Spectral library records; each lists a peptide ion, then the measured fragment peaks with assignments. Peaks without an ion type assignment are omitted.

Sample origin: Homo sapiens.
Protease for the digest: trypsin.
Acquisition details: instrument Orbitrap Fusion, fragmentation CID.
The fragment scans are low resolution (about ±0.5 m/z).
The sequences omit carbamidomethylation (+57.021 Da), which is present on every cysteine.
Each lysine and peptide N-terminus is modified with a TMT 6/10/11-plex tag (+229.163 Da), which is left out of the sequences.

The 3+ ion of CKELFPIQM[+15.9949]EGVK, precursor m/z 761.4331
376.36	272	y(1)
495.50	339	b(4)(2+)
532.44	298	y(3)
569.00	999	b(5)(2+)
574.04	306	y(8)(2+)
661.45	231	y(4)
674.15	541	b(7)(2+)
738.16	389	b(8)(2+)
808.30	146	y(5)
811.60	155	b(9)(2+)
876.10	283	b(10)(2+)
904.55	91	b(11)(2+)
936.37	101	y(6)
954.10	206	b(12)(2+)
989.38	123	b(4)
1136.34	389	b(5)
1137.49	147	b(5) M+1
Estimated probability: 99%